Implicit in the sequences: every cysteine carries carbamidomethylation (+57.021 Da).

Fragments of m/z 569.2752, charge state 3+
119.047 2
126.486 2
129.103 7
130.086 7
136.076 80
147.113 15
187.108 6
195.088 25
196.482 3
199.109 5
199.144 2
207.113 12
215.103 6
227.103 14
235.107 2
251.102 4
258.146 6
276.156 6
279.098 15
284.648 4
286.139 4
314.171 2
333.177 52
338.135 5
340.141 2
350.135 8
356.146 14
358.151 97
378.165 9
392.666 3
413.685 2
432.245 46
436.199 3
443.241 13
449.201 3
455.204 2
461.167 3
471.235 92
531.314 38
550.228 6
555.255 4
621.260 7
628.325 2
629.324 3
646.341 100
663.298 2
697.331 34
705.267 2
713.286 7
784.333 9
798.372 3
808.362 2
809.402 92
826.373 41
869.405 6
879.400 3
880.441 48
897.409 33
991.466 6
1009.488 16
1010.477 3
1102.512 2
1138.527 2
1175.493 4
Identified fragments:
y(1) +K 147.11
y(2) +E 276.16
y(3) +G 333.18
y(4) +V 432.25
y(5) +V 531.31
y(6) +D 646.34
y(7) +Y 809.40
y(8) +A 880.44
y(9) +E 1009.49
y(10) +E 1138.53
b(2) +GH 195.09
b(3) +Y 358.15
b(4) +L 471.24
b(5)^2 +P 284.65
b(6) +E 697.33
b(7) +E 826.37
b(8) +A 897.41
b(10) +YD 1175.49
y(1)-H2O 129.10
y(1)-NH3 130.09
y(2)-H2O 258.15
y(6)-H2O 628.33
y(9)-H2O 991.47
b(3)-H2O 340.14
b(7)-H2O 808.36
b(8)-H2O 879.40
a(4) 443.24
int(DV-CO) 187.11
int(PE-CO) 199.11
int(VV) 199.14
int(AY-CO) 207.11
int(DV) 215.10
int(PE) 227.10
int(AY) 235.11
int(YD-CO) 251.10
int(YD) 279.10
int(VGE) 286.14
int(DVV) 314.17
int(PEE-H2O) 338.14
int(AYD) 350.14
int(PEE) 356.15
int(YDV) 378.17
int(AYDV) 449.20
int(PEEAYD) 705.27
imm(Y) 136.08
Suggested sequence: GHYLPEEAYDVVGEK
How sure: very strong
Mods: none; Elemental formula: C77H112N18O26; Monoisotopic mass: 1704.7995 Da; Precursor mass error: +2.5 ppm; Intensity explained: 93%; Bond coverage: 13 of 14; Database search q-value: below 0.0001; Source protein: AB hydrolase-1 domain-containing protein (SMACR_03595, A0A8S8ZZ64); Location: 338-352; Order not shown by the fragments: G1-H2

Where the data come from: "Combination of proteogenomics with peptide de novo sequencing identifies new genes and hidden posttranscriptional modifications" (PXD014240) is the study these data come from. Biological source: Sordaria macrospora. Experimental condition: strain: R19027 (wild type); genotype: wild type; genome: PRJNA391581; material: mycelium; time: 7 days; medium: BMM liquid medium; method: trypsin digestion, pH 8. enzyme=trypsin.